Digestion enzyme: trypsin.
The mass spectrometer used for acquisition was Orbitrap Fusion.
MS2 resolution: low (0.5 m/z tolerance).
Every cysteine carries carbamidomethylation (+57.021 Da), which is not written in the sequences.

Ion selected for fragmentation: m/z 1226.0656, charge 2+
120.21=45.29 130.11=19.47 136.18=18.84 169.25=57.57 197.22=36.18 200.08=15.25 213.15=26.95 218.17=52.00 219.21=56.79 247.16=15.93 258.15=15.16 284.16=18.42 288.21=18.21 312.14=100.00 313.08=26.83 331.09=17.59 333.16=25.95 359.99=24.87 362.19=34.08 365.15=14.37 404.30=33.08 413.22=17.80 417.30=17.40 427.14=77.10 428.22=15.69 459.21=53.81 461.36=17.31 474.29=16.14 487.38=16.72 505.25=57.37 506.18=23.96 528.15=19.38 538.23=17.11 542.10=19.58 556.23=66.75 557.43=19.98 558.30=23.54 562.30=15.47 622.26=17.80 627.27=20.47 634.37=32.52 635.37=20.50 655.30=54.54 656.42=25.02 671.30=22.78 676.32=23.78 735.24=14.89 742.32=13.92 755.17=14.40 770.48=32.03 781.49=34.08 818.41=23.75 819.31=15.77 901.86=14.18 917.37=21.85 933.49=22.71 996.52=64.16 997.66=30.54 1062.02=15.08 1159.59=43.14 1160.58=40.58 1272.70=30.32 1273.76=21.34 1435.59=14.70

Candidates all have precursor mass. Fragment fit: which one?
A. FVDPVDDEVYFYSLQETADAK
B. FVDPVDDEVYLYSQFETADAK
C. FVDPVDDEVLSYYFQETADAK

FVDPVDDEVYLYSQFETADAK, choice B. Matched b and y fragment ions: 13 for A, 15 for B and 12 for C.

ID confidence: 99%
Fragment annotation:
  996.52 y9
  505.25 y5
  219.21 a2
  655.30 b6-H2O
  459.21 b4
  218.17 y2
  1159.59 y10
  362.19 b3
  781.49 y7
  404.30 y4
  634.37 y6
  770.48 b7-H2O
  997.66 y9 iso1
  1272.70 y11
  333.16 y3
  656.42 b6-H2O iso1
  506.18 y5 iso1
  558.30 b5
  917.37 b8
  1273.76 y11 iso1
  130.11 y1-NH3
  136.18 imm. Y
  487.38 y5-H2O
  247.16 b2
  1435.59 y12